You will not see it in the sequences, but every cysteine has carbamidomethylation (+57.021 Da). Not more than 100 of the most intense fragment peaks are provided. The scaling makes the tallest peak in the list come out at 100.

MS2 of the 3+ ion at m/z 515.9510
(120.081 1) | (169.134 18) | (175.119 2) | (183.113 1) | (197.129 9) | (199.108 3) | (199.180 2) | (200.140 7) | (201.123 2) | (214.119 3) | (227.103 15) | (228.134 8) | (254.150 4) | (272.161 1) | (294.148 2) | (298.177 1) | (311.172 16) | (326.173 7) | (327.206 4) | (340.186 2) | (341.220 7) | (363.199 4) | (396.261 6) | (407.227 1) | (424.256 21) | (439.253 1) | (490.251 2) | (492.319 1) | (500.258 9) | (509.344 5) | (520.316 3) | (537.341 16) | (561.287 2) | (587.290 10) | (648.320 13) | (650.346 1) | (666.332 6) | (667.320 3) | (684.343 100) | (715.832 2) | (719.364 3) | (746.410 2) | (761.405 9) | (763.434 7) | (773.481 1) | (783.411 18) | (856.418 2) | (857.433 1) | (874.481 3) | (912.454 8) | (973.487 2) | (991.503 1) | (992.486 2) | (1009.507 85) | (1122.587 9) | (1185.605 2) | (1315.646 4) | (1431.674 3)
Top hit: PVNLLPEVPSHTSR - 0.99
Modifications: none
Formula: C68H112N20O21
Monoisotopic mass: 1544.8311 Da
Precursor mass error: +0.1 ppm
Cleavages seen: 11 of 13
Protein: dynamin GTPase (LOC113508433, A0A7E5X4C8)
Residues: 628-641
Measured neutral mass: 1544.831 Da
Interpreted peaks: 169.134 [a2], 175.119 [y1], 197.129 [b2], 199.108 [PE-CO internal], 200.140 [NL-CO internal], 214.119 [VN internal], 227.103 [PE internal], 228.134 [NL internal], 294.148 [y5++], 311.172 [b3], 326.173 [PEV internal], 327.206 [VNL internal], 340.186 [LPE internal], 341.220 [NLL internal], 363.199 [y3], 396.261 [a4], 407.227 [b4-NH3], 424.256 [b4], 439.253 [LPEV internal], 500.258 [y4], 509.344 [a5], 520.316 [b5-NH3], 537.341 [b5], 587.290 [y5], 666.332 [y6-H2O], 667.320 [y6-NH3], 684.343 [y6], 746.410 [b7-NH3], 763.434 [b7], 783.411 [y7], 912.454 [y8], 991.503 [y9-H2O], 992.486 [y9-NH3], 1009.507 [y9], 1122.587 [y10]

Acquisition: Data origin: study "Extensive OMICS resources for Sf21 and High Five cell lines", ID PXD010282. Species listed for the study: Spodoptera frugiperda and Trichoplusia ni. Recorded for this sample: strain: High Five; material: cells; extract: tryptic peptides, high pH reversed-phase prefractionated; method: MaxQuant Andromeda peak list, HCD FTMS. The sample was digested using trypsin. Where isotope peaks gave a fragment's charge, it was converted to its singly charged m/z.